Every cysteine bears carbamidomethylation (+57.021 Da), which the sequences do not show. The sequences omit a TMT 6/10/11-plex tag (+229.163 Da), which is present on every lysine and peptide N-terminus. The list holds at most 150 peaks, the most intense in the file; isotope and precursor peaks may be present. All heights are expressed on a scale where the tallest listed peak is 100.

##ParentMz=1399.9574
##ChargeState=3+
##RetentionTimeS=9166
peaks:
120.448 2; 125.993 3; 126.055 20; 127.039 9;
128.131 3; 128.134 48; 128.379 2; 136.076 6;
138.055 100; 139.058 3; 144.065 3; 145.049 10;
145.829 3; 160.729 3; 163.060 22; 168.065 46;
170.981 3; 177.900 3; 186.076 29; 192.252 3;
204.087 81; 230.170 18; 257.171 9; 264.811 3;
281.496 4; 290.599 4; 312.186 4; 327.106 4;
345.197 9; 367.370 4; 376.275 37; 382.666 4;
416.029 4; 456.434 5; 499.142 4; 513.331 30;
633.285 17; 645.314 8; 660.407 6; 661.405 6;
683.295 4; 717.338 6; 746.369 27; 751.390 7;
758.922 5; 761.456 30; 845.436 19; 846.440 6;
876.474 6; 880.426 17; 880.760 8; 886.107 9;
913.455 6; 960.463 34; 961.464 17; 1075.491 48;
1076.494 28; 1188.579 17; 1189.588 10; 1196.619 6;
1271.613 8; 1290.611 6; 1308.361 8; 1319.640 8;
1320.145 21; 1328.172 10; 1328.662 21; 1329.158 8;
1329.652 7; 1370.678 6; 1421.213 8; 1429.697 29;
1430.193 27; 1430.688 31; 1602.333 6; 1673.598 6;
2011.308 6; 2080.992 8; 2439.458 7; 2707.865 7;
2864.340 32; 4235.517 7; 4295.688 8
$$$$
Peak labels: no assignments
Candidate peptides: no peptide assigned
Measured neutral mass: 4196.850 Da

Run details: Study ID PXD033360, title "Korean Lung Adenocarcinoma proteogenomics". Sample species: Homo sapiens. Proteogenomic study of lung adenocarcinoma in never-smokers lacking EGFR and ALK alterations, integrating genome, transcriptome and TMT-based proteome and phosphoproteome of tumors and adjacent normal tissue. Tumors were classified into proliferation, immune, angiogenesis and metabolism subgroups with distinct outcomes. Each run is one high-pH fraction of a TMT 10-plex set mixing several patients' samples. Sample details: material: lung tissue; clinical group: never-smoker lung adenocarcinoma without EGFR or ALK alteration; extract: tryptic peptides, high-pH reversed-phase fraction, global proteome; fraction: 23. Enzyme: trypsin. Instrument = Q Exactive; fragmentation = HCD.